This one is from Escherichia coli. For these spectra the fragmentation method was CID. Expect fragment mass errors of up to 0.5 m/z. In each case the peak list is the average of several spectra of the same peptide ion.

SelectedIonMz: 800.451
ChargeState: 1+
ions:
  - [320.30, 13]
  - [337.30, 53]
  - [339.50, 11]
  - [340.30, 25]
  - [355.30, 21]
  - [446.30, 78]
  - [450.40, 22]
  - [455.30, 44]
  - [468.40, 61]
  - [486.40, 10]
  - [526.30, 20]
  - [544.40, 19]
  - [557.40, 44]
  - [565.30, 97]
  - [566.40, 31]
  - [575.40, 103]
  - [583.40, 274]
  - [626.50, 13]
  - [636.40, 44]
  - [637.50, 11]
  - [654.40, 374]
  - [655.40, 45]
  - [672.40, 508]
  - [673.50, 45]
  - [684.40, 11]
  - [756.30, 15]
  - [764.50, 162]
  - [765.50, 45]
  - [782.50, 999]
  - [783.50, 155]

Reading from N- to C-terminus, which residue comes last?
K, lysine.

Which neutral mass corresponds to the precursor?
Applying (m/z − 1.00728) × 1 yields 799.444 Da.

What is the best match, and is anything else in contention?
- KPELDAK	firm, 99%

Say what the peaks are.
y4: 446.30
b4-18: 450.40
b4: 468.40
b5-18: 565.30
b5-18 iso1: 566.40
y5: 575.40
b5: 583.40
b6-18: 636.40
b6-18 iso1: 637.50
b6: 654.40
b6 iso1: 655.40
y6: 672.40
y6 iso1: 673.50
precursor-18: 782.50